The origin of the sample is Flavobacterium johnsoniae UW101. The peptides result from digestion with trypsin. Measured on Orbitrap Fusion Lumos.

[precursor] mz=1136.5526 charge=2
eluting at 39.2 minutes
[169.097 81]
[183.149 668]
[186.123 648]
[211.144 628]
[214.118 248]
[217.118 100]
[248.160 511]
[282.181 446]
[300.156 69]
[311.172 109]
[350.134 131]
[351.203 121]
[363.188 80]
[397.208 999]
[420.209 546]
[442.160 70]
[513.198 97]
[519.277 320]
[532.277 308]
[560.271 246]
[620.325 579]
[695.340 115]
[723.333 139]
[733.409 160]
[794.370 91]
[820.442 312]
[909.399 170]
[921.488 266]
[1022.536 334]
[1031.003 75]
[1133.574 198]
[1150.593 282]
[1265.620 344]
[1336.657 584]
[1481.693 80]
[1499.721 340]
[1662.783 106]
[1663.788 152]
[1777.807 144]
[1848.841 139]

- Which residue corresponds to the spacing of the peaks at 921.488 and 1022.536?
  They sit 101.048 apart, and that matches threonine (T) (residue mass 101.048).

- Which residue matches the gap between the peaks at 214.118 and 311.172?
  Taking the difference yields 97.054, in agreement with proline (P), residue mass 97.053.

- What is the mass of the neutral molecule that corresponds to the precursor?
  M = (m/z − 1.00728) × 2 = 2271.091 Da.

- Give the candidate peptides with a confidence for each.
  - NVPLADYYADQTTSLTVGDTK	firm, 99%

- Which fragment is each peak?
  397.208 PLAD internal
183.149 PL-CO internal
186.123 a2
211.144 PL internal
1336.657 y13
620.325 y6
420.209 y4
248.160 y2
282.181 PLA internal
1265.620 y12
1499.721 y14
1022.536 y10
519.277 y5
820.442 y8
1150.593 y11
921.488 y9
214.118 b2
560.271 PLADY internal
1133.574 y11-NH3
733.409 y7
1663.788 y15+i
1777.807 y16
723.333 PLADYY internal
1848.841 y17
350.134 ADY internal
311.172 b3
1662.783 y15
513.198 ADYY internal
363.188 y3
442.160 DYY internal
300.156 LAD internal

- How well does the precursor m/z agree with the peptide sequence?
  Theoretical m/z = 1136.5526, thus error = 0.0 ppm.